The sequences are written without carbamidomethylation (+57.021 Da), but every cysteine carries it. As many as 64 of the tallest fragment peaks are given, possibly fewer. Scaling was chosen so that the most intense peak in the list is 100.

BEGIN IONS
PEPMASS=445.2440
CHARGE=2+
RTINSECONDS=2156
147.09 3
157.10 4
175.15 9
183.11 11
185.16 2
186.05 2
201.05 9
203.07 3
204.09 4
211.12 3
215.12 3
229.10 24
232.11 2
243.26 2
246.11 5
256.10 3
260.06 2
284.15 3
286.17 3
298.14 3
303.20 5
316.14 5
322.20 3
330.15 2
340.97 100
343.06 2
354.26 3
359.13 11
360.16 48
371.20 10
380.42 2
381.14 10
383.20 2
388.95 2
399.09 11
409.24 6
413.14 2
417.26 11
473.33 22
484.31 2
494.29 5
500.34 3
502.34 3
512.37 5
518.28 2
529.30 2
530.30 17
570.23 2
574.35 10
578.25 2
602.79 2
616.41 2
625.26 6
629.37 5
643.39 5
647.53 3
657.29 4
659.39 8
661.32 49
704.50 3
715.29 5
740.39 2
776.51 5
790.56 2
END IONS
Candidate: LDSTLGQR (99%)
Mods: none; Theoretical neutral mass: 888.4665 Da; Intensity explained: 47%; Cleavages seen: 6 of 7; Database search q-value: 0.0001; Neutral mass: 888.473 Da; Residues whose order the peaks leave open: L1-D2
Annotated peaks: 661.32 y6, 360.16 y3, 229.10 b2, 473.33 y4, 530.30 b5, 417.26 b4, 574.35 y5, 201.05 a2, 175.15 y1, 316.14 b3, 643.39 y6-H2O, 303.20 y2, 512.37 b5-H2O, 715.29 b7, 157.10 y1-H2O, 502.34 a5, 298.14 b3-H2O, 211.12 b2-H2O, 286.17 y2-NH3

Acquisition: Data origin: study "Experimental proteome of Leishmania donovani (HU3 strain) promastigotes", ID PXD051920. In terms of species, the sample is from Leishmania donovani. Conditions of this sample: strain: HU3; material: promastigote cells; time: mid-logarithmic growth phase; medium: RPMI with 10% fetal bovine serum and hemin. The enzyme used for digestion was trypsin. Analysis was carried out on LTQ Orbitrap Velos. The fragment scans are low resolution (about ±0.5 m/z).